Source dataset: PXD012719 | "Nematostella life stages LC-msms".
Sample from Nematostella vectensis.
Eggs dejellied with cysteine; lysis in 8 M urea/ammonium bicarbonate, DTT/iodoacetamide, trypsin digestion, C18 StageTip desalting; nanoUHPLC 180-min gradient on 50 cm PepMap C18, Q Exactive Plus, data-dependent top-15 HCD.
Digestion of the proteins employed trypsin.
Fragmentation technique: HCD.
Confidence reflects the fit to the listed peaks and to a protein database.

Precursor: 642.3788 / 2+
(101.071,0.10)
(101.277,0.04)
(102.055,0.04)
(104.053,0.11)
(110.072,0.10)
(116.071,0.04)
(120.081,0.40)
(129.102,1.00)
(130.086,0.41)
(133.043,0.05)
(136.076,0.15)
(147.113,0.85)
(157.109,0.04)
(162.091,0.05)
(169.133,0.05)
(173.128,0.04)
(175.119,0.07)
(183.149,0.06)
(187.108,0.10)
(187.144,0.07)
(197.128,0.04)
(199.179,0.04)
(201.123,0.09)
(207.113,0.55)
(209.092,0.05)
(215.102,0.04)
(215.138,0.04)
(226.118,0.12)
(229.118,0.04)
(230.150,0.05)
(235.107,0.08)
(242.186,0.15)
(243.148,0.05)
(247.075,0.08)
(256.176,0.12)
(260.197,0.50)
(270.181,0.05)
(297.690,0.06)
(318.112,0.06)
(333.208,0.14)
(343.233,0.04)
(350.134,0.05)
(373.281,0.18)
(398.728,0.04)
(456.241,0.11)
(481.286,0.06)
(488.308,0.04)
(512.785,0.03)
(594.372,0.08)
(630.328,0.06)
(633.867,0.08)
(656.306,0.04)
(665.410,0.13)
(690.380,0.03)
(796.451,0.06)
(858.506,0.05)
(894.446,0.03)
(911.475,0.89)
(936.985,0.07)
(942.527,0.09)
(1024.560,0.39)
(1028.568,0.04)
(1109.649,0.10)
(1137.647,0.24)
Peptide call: RVPQLAMDILK (confidence 99%)
Mods: none | Theoretical neutral mass: 1282.7431 Da | Cleavages seen: 8 of 10 | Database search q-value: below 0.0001 | From protein: Glyoxylate reductase/hydroxypyruvate reductase (NEMVEDRAFT_v1g159915, A7RL06) | Position in protein: 30-40 | Taxon: Nematostella vectensis | Precursor neutral mass: 1282.743 Da | Residues whose order the peaks leave open: R1-V2, P3-Q4
Fragment ions: y1-H2O at 129.10; b8 at 911.48; y1 at 147.11; y2 at 260.20; y1-NH3 at 130.09; b9 at 1024.56; b10 at 1137.65; y3 at 373.28; y2-H2O at 242.19; b6^2 at 333.21; b6 at 665.41; b2 at 256.18; int PQ at 226.12; b8^2 at 456.24; immonium M at 104.05; a10 at 1109.65; immonium Q at 101.07; int DI-CO at 201.12; parent-NH3^2 at 633.87; b5 at 594.37; int MD at 247.08; b4 at 481.29; b7 at 796.45; int AMD at 318.11; b5^2 at 297.69; int VP-CO at 169.13; int DI at 229.12; b7^2 at 398.73; y4 at 488.31; int PQLAMD at 656.31; int VP at 197.13; b8-NH3 at 894.45; y6 at 690.38; b9^2 at 512.79